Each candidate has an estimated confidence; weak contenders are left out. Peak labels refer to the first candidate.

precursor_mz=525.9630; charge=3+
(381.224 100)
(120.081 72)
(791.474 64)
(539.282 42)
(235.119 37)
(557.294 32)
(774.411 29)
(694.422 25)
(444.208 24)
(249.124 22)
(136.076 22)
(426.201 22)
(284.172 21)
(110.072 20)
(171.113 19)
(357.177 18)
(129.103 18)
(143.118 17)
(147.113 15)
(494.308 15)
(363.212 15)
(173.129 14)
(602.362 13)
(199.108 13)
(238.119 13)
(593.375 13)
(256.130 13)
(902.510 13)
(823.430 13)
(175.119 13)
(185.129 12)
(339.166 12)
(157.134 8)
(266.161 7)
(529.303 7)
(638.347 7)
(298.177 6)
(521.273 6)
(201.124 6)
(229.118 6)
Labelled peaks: [(147.113, "y1 +K"), (284.172, "y2 +H"), (381.224, "y3 +P"), (494.308, "y4 +L"), (593.375, "y5 +V"), (694.422, "y6 +T"), (791.474, "y7 +P"), (256.130, "b3 +PSA"), (357.177, "b4 +T"), (444.208, "b5 +S"), (557.294, "b6 +I"), (129.103, "y1-H2O"), (266.161, "y2-H2O"), (363.212, "y3-H2O"), (902.510, "y8-H2O"), (238.119, "b3-H2O"), (339.166, "b4-H2O"), (426.201, "b5-H2O"), (539.282, "b6-H2O"), (638.347, "b7-H2O"), (171.113, "int(PT-CO)"), (173.129, "int(SI-CO)"), (199.108, "int(PT)"), (201.124, "int(SI)"), (229.118, "int(VE)"), (235.119, "int(PH)"), (298.177, "int(PTV)"), (110.072, "Imm-H")]
Call: PSATSIVEPTVLPHK (confidence 0.99)
Mods: none
Theoretical neutral mass: 1574.8668 Da
Explained intensity: 72%
Protein match: Thiamine thiazole synthase (thi4, U6EAH4)
Protein positions: 3-17
Organism: Verticillium dahliae
Precursor neutral mass: 1574.867 Da
Termini: one end was not made by the enzyme

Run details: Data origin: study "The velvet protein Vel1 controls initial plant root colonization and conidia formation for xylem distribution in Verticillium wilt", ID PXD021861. The sample comes from Verticillium dahliae JR2. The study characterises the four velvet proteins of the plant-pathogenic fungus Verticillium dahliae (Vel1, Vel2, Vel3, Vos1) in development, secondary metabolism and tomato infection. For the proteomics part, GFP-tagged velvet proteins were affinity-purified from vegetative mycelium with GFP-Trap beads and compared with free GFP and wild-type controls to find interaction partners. The sample: strain: JR2; material: mycelium; medium: potato dextrose medium; time: 72 h growth; extract: GFP-Trap affinity pull-down. The enzyme used for digestion was trypsin. The mass spectrometer was Q Exactive HF. These are deconvoluted peaks, so an ion of higher charge, the precursor included, can appear at its 1+ m/z.